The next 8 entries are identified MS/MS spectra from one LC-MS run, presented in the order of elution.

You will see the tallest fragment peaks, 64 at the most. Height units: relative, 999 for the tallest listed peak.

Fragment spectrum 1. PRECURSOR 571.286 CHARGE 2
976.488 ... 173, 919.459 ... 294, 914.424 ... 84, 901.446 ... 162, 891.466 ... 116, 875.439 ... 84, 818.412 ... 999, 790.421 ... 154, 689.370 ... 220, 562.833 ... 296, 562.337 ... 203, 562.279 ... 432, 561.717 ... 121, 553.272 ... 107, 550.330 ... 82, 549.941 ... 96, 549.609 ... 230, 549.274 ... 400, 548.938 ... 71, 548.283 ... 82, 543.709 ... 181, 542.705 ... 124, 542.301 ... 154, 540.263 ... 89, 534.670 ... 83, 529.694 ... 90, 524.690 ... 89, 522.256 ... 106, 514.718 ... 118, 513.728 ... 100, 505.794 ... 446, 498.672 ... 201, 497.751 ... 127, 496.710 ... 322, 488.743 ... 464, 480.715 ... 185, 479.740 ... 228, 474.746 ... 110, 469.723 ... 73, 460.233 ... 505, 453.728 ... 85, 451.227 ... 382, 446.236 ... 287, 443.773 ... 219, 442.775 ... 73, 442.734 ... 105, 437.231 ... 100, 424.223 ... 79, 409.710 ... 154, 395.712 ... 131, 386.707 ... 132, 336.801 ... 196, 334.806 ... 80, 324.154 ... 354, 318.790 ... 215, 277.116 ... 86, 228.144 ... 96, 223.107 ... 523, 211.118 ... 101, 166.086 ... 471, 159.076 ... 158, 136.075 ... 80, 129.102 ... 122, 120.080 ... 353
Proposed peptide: ARKGEFETGF
Estimated confidence: 99%
Monoisotopic mass: 1140.5564 Da
Explained peaks:
976.488 ... 173 "b9", 919.459 ... 294 "b8", 914.424 ... 84 "y8", 901.446 ... 162 "b8-H2O", 891.466 ... 116 "a8", 875.439 ... 84 "unassigned", 818.412 ... 999 "b7", 790.421 ... 154 "a7", 689.370 ... 220 "b6", 562.833 ... 296 "unassigned", 562.337 ... 203 "unassigned", 562.279 ... 432 "precursor-H2O^2", 561.717 ... 121 "unassigned", 553.272 ... 107 "unassigned", 550.330 ... 82 "unassigned", 549.941 ... 96 "unassigned", 549.609 ... 230 "unassigned", 549.274 ... 400 "unassigned", 548.938 ... 71 "unassigned", 548.283 ... 82 "unassigned", 543.709 ... 181 "unassigned", 542.705 ... 124 "unassigned", 542.301 ... 154 "b5", 540.263 ... 89 "unassigned", 534.670 ... 83 "unassigned", 529.694 ... 90 "unassigned", 524.690 ... 89 "unassigned", 522.256 ... 106 "unassigned", 514.718 ... 118 "unassigned", 513.728 ... 100 "unassigned", 505.794 ... 446 "unassigned", 498.672 ... 201 "unassigned", 497.751 ... 127 "unassigned", 496.710 ... 322 "unassigned", 488.743 ... 464 "b9^2", 480.715 ... 185 "unassigned", 479.740 ... 228 "b9-H2O^2", 474.746 ... 110 "unassigned", 469.723 ... 73 "unassigned", 460.233 ... 505 "b8^2", 453.728 ... 85 "unassigned", 451.227 ... 382 "b8-H2O^2", 446.236 ... 287 "unassigned", 443.773 ... 219 "unassigned", 442.775 ... 73 "unassigned", 442.734 ... 105 "unassigned", 437.231 ... 100 "unassigned", 424.223 ... 79 "unassigned", 409.710 ... 154 "b7^2", 395.712 ... 131 "unassigned", 386.707 ... 132 "unassigned", 336.801 ... 196 "unassigned", 334.806 ... 80 "unassigned", 324.154 ... 354 "y3", 318.790 ... 215 "unassigned", 277.116 ... 86 "internal EF", 228.144 ... 96 "b2", 223.107 ... 523 "y2", 211.118 ... 101 "b2-NH3", 166.086 ... 471 "y1", 159.076 ... 158 "internal TG", 136.075 ... 80 "unassigned", 129.102 ... 122 "unassigned", 120.080 ... 353 "immonium F"

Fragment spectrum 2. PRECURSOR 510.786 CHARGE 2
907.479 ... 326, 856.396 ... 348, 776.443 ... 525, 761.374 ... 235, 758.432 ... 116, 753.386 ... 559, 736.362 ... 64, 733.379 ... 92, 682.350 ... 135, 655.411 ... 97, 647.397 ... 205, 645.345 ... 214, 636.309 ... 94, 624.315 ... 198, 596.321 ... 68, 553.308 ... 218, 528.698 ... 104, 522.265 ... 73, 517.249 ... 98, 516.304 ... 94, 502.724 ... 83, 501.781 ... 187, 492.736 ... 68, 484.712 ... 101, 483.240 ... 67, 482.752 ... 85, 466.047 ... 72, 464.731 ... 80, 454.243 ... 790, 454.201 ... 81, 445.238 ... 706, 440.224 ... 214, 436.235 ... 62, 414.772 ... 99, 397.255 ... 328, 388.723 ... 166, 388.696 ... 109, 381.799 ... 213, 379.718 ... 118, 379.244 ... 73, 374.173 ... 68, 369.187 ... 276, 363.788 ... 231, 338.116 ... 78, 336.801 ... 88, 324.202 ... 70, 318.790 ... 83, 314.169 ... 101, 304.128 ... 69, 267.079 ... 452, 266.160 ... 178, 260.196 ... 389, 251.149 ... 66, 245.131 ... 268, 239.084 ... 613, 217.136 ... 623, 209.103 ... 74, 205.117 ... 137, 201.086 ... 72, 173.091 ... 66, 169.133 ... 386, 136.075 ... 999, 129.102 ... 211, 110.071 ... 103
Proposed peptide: LMEHIHKL
Estimated confidence: 99%
Monoisotopic mass: 1019.5586 Da
Explained peaks:
907.479 ... 326 "y7", 856.396 ... 348 "unassigned", 776.443 ... 525 "y6", 761.374 ... 235 "b6", 758.432 ... 116 "y6-H2O", 753.386 ... 559 "unassigned", 736.362 ... 64 "unassigned", 733.379 ... 92 "a6", 682.350 ... 135 "unassigned", 655.411 ... 97 "unassigned", 647.397 ... 205 "y5", 645.345 ... 214 "unassigned", 636.309 ... 94 "unassigned", 624.315 ... 198 "b5", 596.321 ... 68 "a5", 553.308 ... 218 "unassigned", 528.698 ... 104 "unassigned", 522.265 ... 73 "unassigned", 517.249 ... 98 "internal EHIH", 516.304 ... 94 "internal HIHK", 502.724 ... 83 "unassigned", 501.781 ... 187 "precursor-H2O^2", 492.736 ... 68 "unassigned", 484.712 ... 101 "unassigned", 483.240 ... 67 "unassigned", 482.752 ... 85 "unassigned", 466.047 ... 72 "unassigned", 464.731 ... 80 "unassigned", 454.243 ... 790 "y7^2", 454.201 ... 81 "unassigned", 445.238 ... 706 "b7^2", 440.224 ... 214 "unassigned", 436.235 ... 62 "b7-H2O^2", 414.772 ... 99 "unassigned", 397.255 ... 328 "y3", 388.723 ... 166 "y6^2", 388.696 ... 109 "unassigned", 381.799 ... 213 "unassigned", 379.718 ... 118 "y6-H2O^2", 379.244 ... 73 "y3-H2O", 374.173 ... 68 "b3", 369.187 ... 276 "unassigned", 363.788 ... 231 "unassigned", 338.116 ... 78 "unassigned", 336.801 ... 88 "unassigned", 324.202 ... 70 "y5^2", 318.790 ... 83 "unassigned", 314.169 ... 101 "unassigned", 304.128 ... 69 "unassigned", 267.079 ... 452 "unassigned", 266.160 ... 178 "internal HK", 260.196 ... 389 "y2", 251.149 ... 66 "internal HI", 245.131 ... 268 "b2", 239.084 ... 613 "unassigned", 217.136 ... 623 "a2", 209.103 ... 74 "unassigned", 205.117 ... 137 "unassigned", 201.086 ... 72 "unassigned", 173.091 ... 66 "unassigned", 169.133 ... 386 "unassigned", 136.075 ... 999 "unassigned", 129.102 ... 211 "unassigned", 110.071 ... 103 "immonium H"

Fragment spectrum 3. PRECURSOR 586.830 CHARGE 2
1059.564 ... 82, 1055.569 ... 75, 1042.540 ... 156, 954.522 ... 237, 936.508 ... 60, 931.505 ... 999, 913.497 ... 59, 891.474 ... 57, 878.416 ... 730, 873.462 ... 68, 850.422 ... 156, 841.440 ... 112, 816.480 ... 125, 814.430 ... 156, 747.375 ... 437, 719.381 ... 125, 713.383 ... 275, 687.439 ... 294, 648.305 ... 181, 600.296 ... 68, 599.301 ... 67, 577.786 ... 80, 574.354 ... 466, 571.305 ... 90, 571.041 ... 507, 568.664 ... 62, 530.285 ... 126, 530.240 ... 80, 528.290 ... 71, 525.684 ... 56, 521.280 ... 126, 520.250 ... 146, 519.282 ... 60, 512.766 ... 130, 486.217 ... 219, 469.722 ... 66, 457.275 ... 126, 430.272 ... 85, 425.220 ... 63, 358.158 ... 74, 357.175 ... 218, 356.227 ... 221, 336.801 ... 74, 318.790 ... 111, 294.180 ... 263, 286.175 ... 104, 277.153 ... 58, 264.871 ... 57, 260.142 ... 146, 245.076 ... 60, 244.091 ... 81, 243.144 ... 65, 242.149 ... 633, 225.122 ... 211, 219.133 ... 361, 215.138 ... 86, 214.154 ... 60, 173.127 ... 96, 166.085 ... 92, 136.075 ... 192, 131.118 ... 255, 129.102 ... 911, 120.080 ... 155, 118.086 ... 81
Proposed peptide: IQDELGGKITV
Estimated confidence: 99%
Monoisotopic mass: 1171.6449 Da
Explained peaks:
1059.564 ... 82 "y10", 1055.569 ... 75 "b10", 1042.540 ... 156 "y10-NH3", 954.522 ... 237 "b9", 936.508 ... 60 "b9-H2O", 931.505 ... 999 "y9", 913.497 ... 59 "y9-H2O", 891.474 ... 57 "unassigned", 878.416 ... 730 "unassigned", 873.462 ... 68 "unassigned", 850.422 ... 156 "unassigned", 841.440 ... 112 "b8", 816.480 ... 125 "y8", 814.430 ... 156 "unassigned", 747.375 ... 437 "unassigned", 719.381 ... 125 "unassigned", 713.383 ... 275 "unassigned", 687.439 ... 294 "y7", 648.305 ... 181 "unassigned", 600.296 ... 68 "unassigned", 599.301 ... 67 "b5", 577.786 ... 80 "unassigned", 574.354 ... 466 "y6", 571.305 ... 90 "a5", 571.041 ... 507 "unassigned", 568.664 ... 62 "unassigned", 530.285 ... 126 "y10^2", 530.240 ... 80 "unassigned", 528.290 ... 71 "b10^2", 525.684 ... 56 "unassigned", 521.280 ... 126 "y10-H2O^2", 520.250 ... 146 "unassigned", 519.282 ... 60 "b10-H2O^2", 512.766 ... 130 "unassigned", 486.217 ... 219 "b4", 469.722 ... 66 "unassigned", 457.275 ... 126 "unassigned", 430.272 ... 85 "unassigned", 425.220 ... 63 "unassigned", 358.158 ... 74 "internal DEL", 357.175 ... 218 "b3", 356.227 ... 221 "internal LGGK", 336.801 ... 74 "unassigned", 318.790 ... 111 "unassigned", 294.180 ... 263 "unassigned", 286.175 ... 104 "unassigned", 277.153 ... 58 "unassigned", 264.871 ... 57 "unassigned", 260.142 ... 146 "unassigned", 245.076 ... 60 "internal DE", 244.091 ... 81 "internal QD", 243.144 ... 65 "internal GGK", 242.149 ... 633 "b2", 225.122 ... 211 "b2-NH3", 219.133 ... 361 "y2", 215.138 ... 86 "internal IT", 214.154 ... 60 "a2", 173.127 ... 96 "unassigned", 166.085 ... 92 "unassigned", 136.075 ... 192 "unassigned", 131.118 ... 255 "unassigned", 129.102 ... 911 "unassigned", 120.080 ... 155 "unassigned", 118.086 ... 81 "y1"

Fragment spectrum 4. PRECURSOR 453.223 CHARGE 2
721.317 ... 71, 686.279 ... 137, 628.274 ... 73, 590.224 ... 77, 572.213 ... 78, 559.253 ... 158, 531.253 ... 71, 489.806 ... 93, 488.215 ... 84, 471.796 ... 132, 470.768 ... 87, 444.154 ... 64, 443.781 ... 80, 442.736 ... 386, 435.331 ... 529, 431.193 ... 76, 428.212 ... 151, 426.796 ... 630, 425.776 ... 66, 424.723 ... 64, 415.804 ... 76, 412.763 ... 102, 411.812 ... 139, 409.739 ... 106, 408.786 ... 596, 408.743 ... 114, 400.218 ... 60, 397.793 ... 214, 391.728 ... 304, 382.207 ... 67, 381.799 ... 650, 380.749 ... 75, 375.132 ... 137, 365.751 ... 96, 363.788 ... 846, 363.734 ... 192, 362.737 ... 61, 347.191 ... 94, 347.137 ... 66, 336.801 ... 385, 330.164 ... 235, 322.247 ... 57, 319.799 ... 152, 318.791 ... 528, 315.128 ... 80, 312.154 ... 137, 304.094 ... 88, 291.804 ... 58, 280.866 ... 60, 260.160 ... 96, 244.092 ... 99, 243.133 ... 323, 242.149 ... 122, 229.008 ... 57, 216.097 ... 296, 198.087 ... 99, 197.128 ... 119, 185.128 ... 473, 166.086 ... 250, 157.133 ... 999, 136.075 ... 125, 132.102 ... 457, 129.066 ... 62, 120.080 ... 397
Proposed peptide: ALMDGASQL
Estimated confidence: 99%
Monoisotopic mass: 904.4324 Da
Explained peaks:
721.317 ... 71 "y7", 686.279 ... 137 "unassigned", 628.274 ... 73 "b7-H2O", 590.224 ... 77 "unassigned", 572.213 ... 78 "unassigned", 559.253 ... 158 "b6", 531.253 ... 71 "unassigned", 489.806 ... 93 "unassigned", 488.215 ... 84 "b5", 471.796 ... 132 "unassigned", 470.768 ... 87 "unassigned", 444.154 ... 64 "unassigned", 443.781 ... 80 "unassigned", 442.736 ... 386 "unassigned", 435.331 ... 529 "unassigned", 431.193 ... 76 "b4", 428.212 ... 151 "unassigned", 426.796 ... 630 "unassigned", 425.776 ... 66 "unassigned", 424.723 ... 64 "unassigned", 415.804 ... 76 "unassigned", 412.763 ... 102 "unassigned", 411.812 ... 139 "unassigned", 409.739 ... 106 "unassigned", 408.786 ... 596 "unassigned", 408.743 ... 114 "unassigned", 400.218 ... 60 "y4-H2O", 397.793 ... 214 "unassigned", 391.728 ... 304 "unassigned", 382.207 ... 67 "unassigned", 381.799 ... 650 "unassigned", 380.749 ... 75 "unassigned", 375.132 ... 137 "internal MDGA", 365.751 ... 96 "unassigned", 363.788 ... 846 "unassigned", 363.734 ... 192 "unassigned", 362.737 ... 61 "unassigned", 347.191 ... 94 "y3", 347.137 ... 66 "unassigned", 336.801 ... 385 "unassigned", 330.164 ... 235 "y3-NH3", 322.247 ... 57 "unassigned", 319.799 ... 152 "unassigned", 318.791 ... 528 "unassigned", 315.128 ... 80 "unassigned", 312.154 ... 137 "unassigned", 304.094 ... 88 "internal MDG", 291.804 ... 58 "unassigned", 280.866 ... 60 "unassigned", 260.160 ... 96 "y2", 244.092 ... 99 "internal DGA", 243.133 ... 323 "y2-NH3", 242.149 ... 122 "y2-H2O", 229.008 ... 57 "unassigned", 216.097 ... 296 "internal GAS", 198.087 ... 99 "internal GAS-H2O", 197.128 ... 119 "unassigned", 185.128 ... 473 "b2", 166.086 ... 250 "unassigned", 157.133 ... 999 "a2", 136.075 ... 125 "unassigned", 132.102 ... 457 "y1", 129.066 ... 62 "unassigned", 120.080 ... 397 "unassigned"

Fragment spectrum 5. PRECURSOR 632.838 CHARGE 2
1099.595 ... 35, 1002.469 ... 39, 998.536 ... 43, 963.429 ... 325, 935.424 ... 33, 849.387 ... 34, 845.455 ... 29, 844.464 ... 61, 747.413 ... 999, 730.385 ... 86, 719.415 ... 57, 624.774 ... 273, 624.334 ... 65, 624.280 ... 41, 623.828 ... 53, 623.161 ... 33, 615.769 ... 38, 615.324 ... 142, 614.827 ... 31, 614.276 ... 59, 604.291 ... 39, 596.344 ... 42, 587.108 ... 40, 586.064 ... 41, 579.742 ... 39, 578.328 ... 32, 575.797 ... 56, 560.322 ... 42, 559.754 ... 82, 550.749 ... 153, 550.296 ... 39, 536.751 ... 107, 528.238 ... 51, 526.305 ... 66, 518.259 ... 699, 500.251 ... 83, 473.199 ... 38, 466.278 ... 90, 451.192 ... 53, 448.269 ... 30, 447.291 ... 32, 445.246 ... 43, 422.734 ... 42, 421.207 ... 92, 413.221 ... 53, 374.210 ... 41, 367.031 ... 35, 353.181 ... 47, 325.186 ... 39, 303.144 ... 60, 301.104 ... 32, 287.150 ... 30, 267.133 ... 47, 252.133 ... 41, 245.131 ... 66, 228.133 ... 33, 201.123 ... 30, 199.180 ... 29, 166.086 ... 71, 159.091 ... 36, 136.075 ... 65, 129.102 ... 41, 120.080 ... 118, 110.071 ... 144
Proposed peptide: YRVTLNPPGTF
Estimated confidence: 90%
Monoisotopic mass: 1263.6612 Da
Explained peaks:
1099.595 ... 35 "b10", 1002.469 ... 39 "unassigned", 998.536 ... 43 "b9", 963.429 ... 325 "unassigned", 935.424 ... 33 "unassigned", 849.387 ... 34 "unassigned", 845.455 ... 29 "unassigned", 844.464 ... 61 "b7", 747.413 ... 999 "b6", 730.385 ... 86 "b6-NH3", 719.415 ... 57 "a6", 624.774 ... 273 "unassigned", 624.334 ... 65 "precursor-H2O^2+i", 624.280 ... 41 "unassigned", 623.828 ... 53 "precursor-H2O^2", 623.161 ... 33 "unassigned", 615.769 ... 38 "unassigned", 615.324 ... 142 "unassigned", 614.827 ... 31 "unassigned", 614.276 ... 59 "unassigned", 604.291 ... 39 "unassigned", 596.344 ... 42 "unassigned", 587.108 ... 40 "unassigned", 586.064 ... 41 "unassigned", 579.742 ... 39 "unassigned", 578.328 ... 32 "unassigned", 575.797 ... 56 "unassigned", 560.322 ... 42 "unassigned", 559.754 ... 82 "unassigned", 550.749 ... 153 "unassigned", 550.296 ... 39 "b10^2", 536.751 ... 107 "unassigned", 528.238 ... 51 "unassigned", 526.305 ... 66 "unassigned", 518.259 ... 699 "y5", 500.251 ... 83 "y5-H2O", 473.199 ... 38 "unassigned", 466.278 ... 90 "unassigned", 451.192 ... 53 "unassigned", 448.269 ... 30 "unassigned", 447.291 ... 32 "unassigned", 445.246 ... 43 "unassigned", 422.734 ... 42 "b7^2", 421.207 ... 92 "y4", 413.221 ... 53 "unassigned", 374.210 ... 41 "b6^2", 367.031 ... 35 "unassigned", 353.181 ... 47 "internal PPGT", 325.186 ... 39 "internal LNP", 303.144 ... 60 "b2-NH3", 301.104 ... 32 "unassigned", 287.150 ... 30 "unassigned", 267.133 ... 47 "y2", 252.133 ... 41 "internal PPG", 245.131 ... 66 "unassigned", 228.133 ... 33 "internal LN", 201.123 ... 30 "internal VT", 199.180 ... 29 "unassigned", 166.086 ... 71 "y1", 159.091 ... 36 "unassigned", 136.075 ... 65 "immonium Y", 129.102 ... 41 "unassigned", 120.080 ... 118 "immonium F", 110.071 ... 144 "unassigned"

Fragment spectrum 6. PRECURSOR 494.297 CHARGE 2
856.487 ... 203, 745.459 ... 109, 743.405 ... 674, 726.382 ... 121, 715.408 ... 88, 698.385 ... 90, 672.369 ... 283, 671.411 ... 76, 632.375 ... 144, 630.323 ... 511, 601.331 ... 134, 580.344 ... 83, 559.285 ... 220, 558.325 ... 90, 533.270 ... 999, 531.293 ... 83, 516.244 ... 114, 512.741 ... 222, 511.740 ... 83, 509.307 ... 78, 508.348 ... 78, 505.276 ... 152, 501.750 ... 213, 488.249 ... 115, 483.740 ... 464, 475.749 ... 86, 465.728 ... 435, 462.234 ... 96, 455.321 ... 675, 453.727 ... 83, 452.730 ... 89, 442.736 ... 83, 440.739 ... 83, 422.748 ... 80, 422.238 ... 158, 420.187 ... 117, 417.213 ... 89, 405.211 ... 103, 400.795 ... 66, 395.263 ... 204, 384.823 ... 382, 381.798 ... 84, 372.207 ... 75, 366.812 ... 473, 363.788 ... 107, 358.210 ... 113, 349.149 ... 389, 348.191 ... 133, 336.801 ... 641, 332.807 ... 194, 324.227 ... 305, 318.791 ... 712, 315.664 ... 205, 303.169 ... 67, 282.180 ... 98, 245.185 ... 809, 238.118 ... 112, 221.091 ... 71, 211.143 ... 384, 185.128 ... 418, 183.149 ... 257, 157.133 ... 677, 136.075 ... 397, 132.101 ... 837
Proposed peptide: ALYGQPLLL
Estimated confidence: 99%
Monoisotopic mass: 986.5801 Da
Explained peaks:
856.487 ... 203 "b8", 745.459 ... 109 "unassigned", 743.405 ... 674 "b7", 726.382 ... 121 "b7-NH3", 715.408 ... 88 "a7", 698.385 ... 90 "unassigned", 672.369 ... 283 "unassigned", 671.411 ... 76 "unassigned", 632.375 ... 144 "unassigned", 630.323 ... 511 "b6", 601.331 ... 134 "unassigned", 580.344 ... 83 "unassigned", 559.285 ... 220 "unassigned", 558.325 ... 90 "unassigned", 533.270 ... 999 "b5", 531.293 ... 83 "unassigned", 516.244 ... 114 "b5-NH3", 512.741 ... 222 "unassigned", 511.740 ... 83 "unassigned", 509.307 ... 78 "unassigned", 508.348 ... 78 "unassigned", 505.276 ... 152 "a5", 501.750 ... 213 "unassigned", 488.249 ... 115 "unassigned", 483.740 ... 464 "unassigned", 475.749 ... 86 "unassigned", 465.728 ... 435 "unassigned", 462.234 ... 96 "internal LYGQ", 455.321 ... 675 "y4", 453.727 ... 83 "unassigned", 452.730 ... 89 "unassigned", 442.736 ... 83 "unassigned", 440.739 ... 83 "unassigned", 422.748 ... 80 "unassigned", 422.238 ... 158 "unassigned", 420.187 ... 117 "unassigned", 417.213 ... 89 "unassigned", 405.211 ... 103 "b4", 400.795 ... 66 "unassigned", 395.263 ... 204 "unassigned", 384.823 ... 382 "unassigned", 381.798 ... 84 "unassigned", 372.207 ... 75 "unassigned", 366.812 ... 473 "unassigned", 363.788 ... 107 "unassigned", 358.210 ... 113 "unassigned", 349.149 ... 389 "internal YGQ", 348.191 ... 133 "b3", 336.801 ... 641 "unassigned", 332.807 ... 194 "unassigned", 324.227 ... 305 "internal PLL", 318.791 ... 712 "unassigned", 315.664 ... 205 "unassigned", 303.169 ... 67 "unassigned", 282.180 ... 98 "unassigned", 245.185 ... 809 "y2", 238.118 ... 112 "unassigned", 221.091 ... 71 "internal YG", 211.143 ... 384 "internal PL", 185.128 ... 418 "b2", 183.149 ... 257 "internal PL-CO", 157.133 ... 677 "a2", 136.075 ... 397 "immonium Y", 132.101 ... 837 "y1"

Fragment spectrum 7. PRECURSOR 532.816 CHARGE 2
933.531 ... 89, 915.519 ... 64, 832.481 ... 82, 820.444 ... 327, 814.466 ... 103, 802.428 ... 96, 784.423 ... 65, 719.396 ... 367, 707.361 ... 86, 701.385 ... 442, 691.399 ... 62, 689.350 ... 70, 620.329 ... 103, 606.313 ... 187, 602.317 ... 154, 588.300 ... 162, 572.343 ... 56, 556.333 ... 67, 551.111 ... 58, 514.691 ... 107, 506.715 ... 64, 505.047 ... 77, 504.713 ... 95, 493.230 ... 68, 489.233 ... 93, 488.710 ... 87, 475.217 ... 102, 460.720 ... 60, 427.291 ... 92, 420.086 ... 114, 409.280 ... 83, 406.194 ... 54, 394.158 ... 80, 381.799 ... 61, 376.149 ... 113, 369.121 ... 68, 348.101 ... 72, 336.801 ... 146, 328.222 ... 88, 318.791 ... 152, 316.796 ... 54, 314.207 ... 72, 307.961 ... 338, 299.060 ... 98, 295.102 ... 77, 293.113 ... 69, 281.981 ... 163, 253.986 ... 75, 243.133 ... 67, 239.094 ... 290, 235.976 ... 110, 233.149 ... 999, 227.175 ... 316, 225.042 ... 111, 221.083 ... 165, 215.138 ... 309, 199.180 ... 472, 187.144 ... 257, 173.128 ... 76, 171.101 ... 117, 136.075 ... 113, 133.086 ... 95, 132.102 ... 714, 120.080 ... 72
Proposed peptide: ILYETVLTI
Estimated confidence: 99%
Monoisotopic mass: 1063.6165 Da
Explained peaks:
933.531 ... 89 "b8", 915.519 ... 64 "b8-H2O", 832.481 ... 82 "b7", 820.444 ... 327 "y7-H2O", 814.466 ... 103 "b7-H2O", 802.428 ... 96 "unassigned", 784.423 ... 65 "unassigned", 719.396 ... 367 "b6", 707.361 ... 86 "unassigned", 701.385 ... 442 "b6-H2O", 691.399 ... 62 "a6", 689.350 ... 70 "unassigned", 620.329 ... 103 "b5", 606.313 ... 187 "unassigned", 602.317 ... 154 "b5-H2O", 588.300 ... 162 "unassigned", 572.343 ... 56 "unassigned", 556.333 ... 67 "unassigned", 551.111 ... 58 "unassigned", 514.691 ... 107 "unassigned", 506.715 ... 64 "unassigned", 505.047 ... 77 "unassigned", 504.713 ... 95 "unassigned", 493.230 ... 68 "internal YETV", 489.233 ... 93 "unassigned", 488.710 ... 87 "unassigned", 475.217 ... 102 "unassigned", 460.720 ... 60 "unassigned", 427.291 ... 92 "y4-H2O", 420.086 ... 114 "unassigned", 409.280 ... 83 "unassigned", 406.194 ... 54 "internal LYE", 394.158 ... 80 "internal YET", 381.799 ... 61 "unassigned", 376.149 ... 113 "internal YET-H2O", 369.121 ... 68 "unassigned", 348.101 ... 72 "unassigned", 336.801 ... 146 "unassigned", 328.222 ... 88 "y3-H2O", 318.791 ... 152 "unassigned", 316.796 ... 54 "unassigned", 314.207 ... 72 "internal TVL", 307.961 ... 338 "unassigned", 299.060 ... 98 "unassigned", 295.102 ... 77 "unassigned", 293.113 ... 69 "internal YE", 281.981 ... 163 "unassigned", 253.986 ... 75 "unassigned", 243.133 ... 67 "unassigned", 239.094 ... 290 "unassigned", 235.976 ... 110 "unassigned", 233.149 ... 999 "y2", 227.175 ... 316 "b2", 225.042 ... 111 "unassigned", 221.083 ... 165 "unassigned", 215.138 ... 309 "y2-H2O", 199.180 ... 472 "a2", 187.144 ... 257 "unassigned", 173.128 ... 76 "unassigned", 171.101 ... 117 "unassigned", 136.075 ... 113 "immonium Y", 133.086 ... 95 "unassigned", 132.102 ... 714 "y1", 120.080 ... 72 "unassigned"

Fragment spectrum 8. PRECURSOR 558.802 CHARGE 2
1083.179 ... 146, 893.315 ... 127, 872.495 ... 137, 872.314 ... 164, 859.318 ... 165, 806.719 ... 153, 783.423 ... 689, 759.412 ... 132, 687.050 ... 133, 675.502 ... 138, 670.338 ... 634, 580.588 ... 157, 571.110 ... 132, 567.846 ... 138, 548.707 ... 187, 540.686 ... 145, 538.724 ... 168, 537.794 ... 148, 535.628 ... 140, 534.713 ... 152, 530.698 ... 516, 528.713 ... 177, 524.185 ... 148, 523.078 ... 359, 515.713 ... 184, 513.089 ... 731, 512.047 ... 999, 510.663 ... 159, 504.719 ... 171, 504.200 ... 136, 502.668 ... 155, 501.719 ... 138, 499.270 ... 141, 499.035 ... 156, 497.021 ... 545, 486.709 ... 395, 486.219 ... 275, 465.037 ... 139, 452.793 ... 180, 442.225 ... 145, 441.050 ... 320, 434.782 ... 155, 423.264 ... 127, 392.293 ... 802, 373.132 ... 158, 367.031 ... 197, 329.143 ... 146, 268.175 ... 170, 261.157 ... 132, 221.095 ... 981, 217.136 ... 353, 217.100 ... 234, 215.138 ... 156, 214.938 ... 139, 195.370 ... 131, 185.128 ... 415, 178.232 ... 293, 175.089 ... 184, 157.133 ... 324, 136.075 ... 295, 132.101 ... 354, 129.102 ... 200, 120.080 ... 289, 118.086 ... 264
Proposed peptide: ALIDEQILCV
Estimated confidence: 99%
Monoisotopic mass: 1115.5896 Da
Explained peaks:
1083.179 ... 146 "unassigned", 893.315 ... 127 "unassigned", 872.495 ... 137 "unassigned", 872.314 ... 164 "unassigned", 859.318 ... 165 "unassigned", 806.719 ... 153 "unassigned", 783.423 ... 689 "b7", 759.412 ... 132 "unassigned", 687.050 ... 133 "unassigned", 675.502 ... 138 "unassigned", 670.338 ... 634 "b6", 580.588 ... 157 "unassigned", 571.110 ... 132 "unassigned", 567.846 ... 138 "unassigned", 548.707 ... 187 "unassigned", 540.686 ... 145 "unassigned", 538.724 ... 168 "unassigned", 537.794 ... 148 "unassigned", 535.628 ... 140 "unassigned", 534.713 ... 152 "unassigned", 530.698 ... 516 "unassigned", 528.713 ... 177 "unassigned", 524.185 ... 148 "unassigned", 523.078 ... 359 "unassigned", 515.713 ... 184 "unassigned", 513.089 ... 731 "unassigned", 512.047 ... 999 "unassigned", 510.663 ... 159 "unassigned", 504.719 ... 171 "unassigned", 504.200 ... 136 "unassigned", 502.668 ... 155 "unassigned", 501.719 ... 138 "unassigned", 499.270 ... 141 "unassigned", 499.035 ... 156 "unassigned", 497.021 ... 545 "unassigned", 486.709 ... 395 "unassigned", 486.219 ... 275 "unassigned", 465.037 ... 139 "unassigned", 452.793 ... 180 "unassigned", 442.225 ... 145 "unassigned", 441.050 ... 320 "unassigned", 434.782 ... 155 "unassigned", 423.264 ... 127 "unassigned", 392.293 ... 802 "unassigned", 373.132 ... 158 "unassigned", 367.031 ... 197 "unassigned", 329.143 ... 146 "unassigned", 268.175 ... 170 "unassigned", 261.157 ... 132 "unassigned", 221.095 ... 981 "y2", 217.136 ... 353 "unassigned", 217.100 ... 234 "unassigned", 215.138 ... 156 "unassigned", 214.938 ... 139 "unassigned", 195.370 ... 131 "unassigned", 185.128 ... 415 "b2", 178.232 ... 293 "unassigned", 175.089 ... 184 "unassigned", 157.133 ... 324 "a2", 136.075 ... 295 "unassigned", 132.101 ... 354 "unassigned", 129.102 ... 200 "unassigned", 120.080 ... 289 "unassigned", 118.086 ... 264 "y1"

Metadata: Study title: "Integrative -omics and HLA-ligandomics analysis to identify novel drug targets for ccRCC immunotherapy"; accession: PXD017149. This one is from Homo sapiens. The sample: material: tumor tissue; clinical group: clear cell renal cell carcinoma; extract: HLA class I peptides (W6/32 immunoprecipitation). Digestion: none; peptides measured without protease treatment. Precursors were fragmented using HCD; instrument: LTQ Orbitrap.